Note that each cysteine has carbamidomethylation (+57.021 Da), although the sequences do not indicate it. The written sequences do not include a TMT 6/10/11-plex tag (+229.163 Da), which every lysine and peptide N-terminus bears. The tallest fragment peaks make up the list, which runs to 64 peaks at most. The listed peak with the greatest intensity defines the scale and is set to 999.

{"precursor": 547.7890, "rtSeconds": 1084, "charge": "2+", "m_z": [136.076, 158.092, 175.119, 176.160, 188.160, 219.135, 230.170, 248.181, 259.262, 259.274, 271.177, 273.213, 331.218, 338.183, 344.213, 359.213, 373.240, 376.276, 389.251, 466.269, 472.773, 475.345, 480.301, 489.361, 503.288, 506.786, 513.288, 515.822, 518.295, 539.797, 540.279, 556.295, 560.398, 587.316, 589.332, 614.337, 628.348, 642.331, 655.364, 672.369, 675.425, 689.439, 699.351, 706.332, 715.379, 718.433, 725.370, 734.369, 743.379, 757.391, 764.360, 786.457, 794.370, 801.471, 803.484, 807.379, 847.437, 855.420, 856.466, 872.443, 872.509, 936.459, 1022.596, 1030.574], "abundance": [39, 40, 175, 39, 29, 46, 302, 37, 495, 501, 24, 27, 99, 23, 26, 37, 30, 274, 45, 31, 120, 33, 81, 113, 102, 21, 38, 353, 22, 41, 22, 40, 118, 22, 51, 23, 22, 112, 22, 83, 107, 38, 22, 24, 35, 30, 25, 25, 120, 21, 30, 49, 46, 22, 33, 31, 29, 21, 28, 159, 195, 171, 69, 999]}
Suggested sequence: EM[Oxidation]AETLR
ID confidence: 90%
Chemical formula: C42[13C]4H80N11[15N]O16S
Intensity explained: 20%
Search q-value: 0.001
Protein match: Global transcriptional regulator CodY (codY, P39779)
Position in protein: 26-32
Taxon: Bacillus subtilis
Measured neutral mass: 1093.563 Da
Order not fixed by the main ion series: none
What each peak is: 158.092 (y1-NH3); 175.119 (y1); 230.170 (intact tag); 271.177 (y2-NH3); 331.218 (a1); 359.213 (b1); 389.251 (y3); 513.288 (b3-CH4SO); 518.295 (y4); 589.332 (y5); 642.331 (b4-CH4SO); 672.369 (y6-CH4SO); 706.332 (b4); 743.379 (b5-CH4SO); 807.379 (b5); 856.466 (b6-CH4SO)

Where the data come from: Sample source (organism): Bacillus subtilis PY79. Conditions of this sample: strain: PY79; material: mature spores; extract: high pH reversed-phase peptide fraction; fraction: 2. Digestion was done with trypsin. For these measurements the instrument was Orbitrap Fusion.